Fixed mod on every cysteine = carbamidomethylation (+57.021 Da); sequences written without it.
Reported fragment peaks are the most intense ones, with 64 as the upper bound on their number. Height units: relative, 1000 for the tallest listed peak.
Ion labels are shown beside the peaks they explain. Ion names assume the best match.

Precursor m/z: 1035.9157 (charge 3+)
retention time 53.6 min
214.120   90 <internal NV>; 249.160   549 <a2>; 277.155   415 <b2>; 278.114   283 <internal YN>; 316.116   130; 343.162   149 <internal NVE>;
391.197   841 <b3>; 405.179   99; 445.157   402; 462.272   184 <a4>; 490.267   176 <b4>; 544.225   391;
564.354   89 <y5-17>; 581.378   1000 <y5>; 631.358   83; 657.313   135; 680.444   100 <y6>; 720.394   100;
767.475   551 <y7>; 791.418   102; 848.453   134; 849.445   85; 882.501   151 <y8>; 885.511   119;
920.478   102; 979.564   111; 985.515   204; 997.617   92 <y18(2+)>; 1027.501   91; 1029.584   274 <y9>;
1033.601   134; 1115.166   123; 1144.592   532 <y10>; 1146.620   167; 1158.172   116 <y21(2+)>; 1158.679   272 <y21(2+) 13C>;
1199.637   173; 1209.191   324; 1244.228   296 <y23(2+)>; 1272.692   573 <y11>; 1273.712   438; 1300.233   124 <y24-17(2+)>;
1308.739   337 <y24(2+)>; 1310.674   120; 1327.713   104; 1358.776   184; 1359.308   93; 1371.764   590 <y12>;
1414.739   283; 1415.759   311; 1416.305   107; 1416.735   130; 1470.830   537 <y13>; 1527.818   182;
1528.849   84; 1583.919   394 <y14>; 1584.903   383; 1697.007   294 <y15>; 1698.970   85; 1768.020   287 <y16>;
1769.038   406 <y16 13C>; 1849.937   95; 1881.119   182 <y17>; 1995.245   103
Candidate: LYNVEATSYALLALLVVKDFDSVPPIVR
Confidence in the match: near certain
Formula: C146H233N33O41
Calculated monoisotopic mass: 3104.7162 Da
Bond coverage: 19 of 27

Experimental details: The origin of the sample is Sus scrofa domesticus. Conditions of this sample: material: decellularized heart extracellular matrix hydrogel. Proteolysis was carried out with trypsin. How were the spectra acquired? On Q Exactive HF, using HCD.